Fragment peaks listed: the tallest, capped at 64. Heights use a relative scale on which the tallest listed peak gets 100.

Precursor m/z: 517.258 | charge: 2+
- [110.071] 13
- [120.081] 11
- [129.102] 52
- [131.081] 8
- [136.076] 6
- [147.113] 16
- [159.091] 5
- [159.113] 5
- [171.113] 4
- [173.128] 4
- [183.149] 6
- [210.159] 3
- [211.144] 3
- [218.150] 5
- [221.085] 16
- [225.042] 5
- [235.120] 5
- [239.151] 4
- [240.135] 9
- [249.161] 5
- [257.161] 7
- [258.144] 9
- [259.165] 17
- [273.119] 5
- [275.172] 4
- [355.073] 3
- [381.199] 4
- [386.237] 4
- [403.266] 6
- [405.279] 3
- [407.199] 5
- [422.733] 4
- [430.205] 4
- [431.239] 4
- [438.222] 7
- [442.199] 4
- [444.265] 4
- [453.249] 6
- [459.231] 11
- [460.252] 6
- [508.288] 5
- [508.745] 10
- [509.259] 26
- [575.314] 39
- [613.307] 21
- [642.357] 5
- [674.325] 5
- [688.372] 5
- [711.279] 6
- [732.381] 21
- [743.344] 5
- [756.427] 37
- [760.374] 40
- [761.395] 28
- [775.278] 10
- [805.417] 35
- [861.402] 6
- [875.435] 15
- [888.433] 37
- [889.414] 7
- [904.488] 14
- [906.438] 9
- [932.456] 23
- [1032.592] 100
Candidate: TGNWGDQKK, 0.99
Chemical formula: C44H68N14O15; Calculated mass: 1032.4989 Da; Share of listed intensity explained: 27%; Precursor neutral mass: 1032.501 Da; Order taken from the database: G5-D6, Q7-K8
Peaks accounted for:
y1-H2O: 129.102
a2: 131.081
y1: 147.113
Imm-W: 159.091
b3: 273.119
y6^2: 381.199
y3-NH3: 386.237
y3: 403.266
y7^2: 438.222
p-NH3^2: 508.745
y5: 575.314
y6: 761.395
y7: 875.435
y8: 932.456
Looks chimeric with: RTNSPGFQK (2+), giving y2 275.172, b4 459.231, b6 613.307, b7 760.374, b8 888.433

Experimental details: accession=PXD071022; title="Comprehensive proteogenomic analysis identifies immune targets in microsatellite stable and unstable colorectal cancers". The specimen is from Homo sapiens. Recorded for this sample: material: primary tumor tissue (colon); clinical group: colorectal adenocarcinoma; extract: HLA class I peptides (W6/32 immunoprecipitation). No digest: the peptides were measured without adding a protease. These spectra were measured on Orbitrap Ascend.